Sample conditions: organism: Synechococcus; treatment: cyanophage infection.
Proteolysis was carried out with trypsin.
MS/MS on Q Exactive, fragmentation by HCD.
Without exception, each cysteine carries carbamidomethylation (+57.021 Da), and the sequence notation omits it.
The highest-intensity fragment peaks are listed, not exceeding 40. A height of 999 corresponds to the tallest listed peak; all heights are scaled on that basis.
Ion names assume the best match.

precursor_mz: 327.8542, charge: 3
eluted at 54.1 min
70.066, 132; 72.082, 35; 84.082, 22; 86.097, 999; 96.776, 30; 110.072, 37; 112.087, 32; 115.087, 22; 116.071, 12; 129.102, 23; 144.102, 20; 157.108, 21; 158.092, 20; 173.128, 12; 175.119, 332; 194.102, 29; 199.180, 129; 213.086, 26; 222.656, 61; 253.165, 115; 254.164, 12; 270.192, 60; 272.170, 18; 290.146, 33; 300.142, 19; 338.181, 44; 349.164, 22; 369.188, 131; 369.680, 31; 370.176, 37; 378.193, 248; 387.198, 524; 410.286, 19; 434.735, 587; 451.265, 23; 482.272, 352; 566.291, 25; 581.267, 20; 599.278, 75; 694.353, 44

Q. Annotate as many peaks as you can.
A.
175.119 → y1
290.146 → y2
387.198 → y3
194.102 → y3^2
599.278 → y5
300.142 → y5^2
378.193 → y6^2
434.735 → y7^2
157.108 → y1-18
158.092 → y1-17
369.188 → y3-18
370.176 → y3-17
581.267 → y5-18
369.680 → y6-17^2
199.180 → a2
213.086 → internal PD
270.192 → internal IR
482.272 → internal IRPD
70.066 → imm(P)
86.097 → imm(L/I)
112.087 → imm(R-17)

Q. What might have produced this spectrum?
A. LIRPDPDR, probability 99%

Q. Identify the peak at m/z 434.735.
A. What appears at m/z 434.735 is y7^2, namely the last 7 residues (IRPDPDR), charge 2+.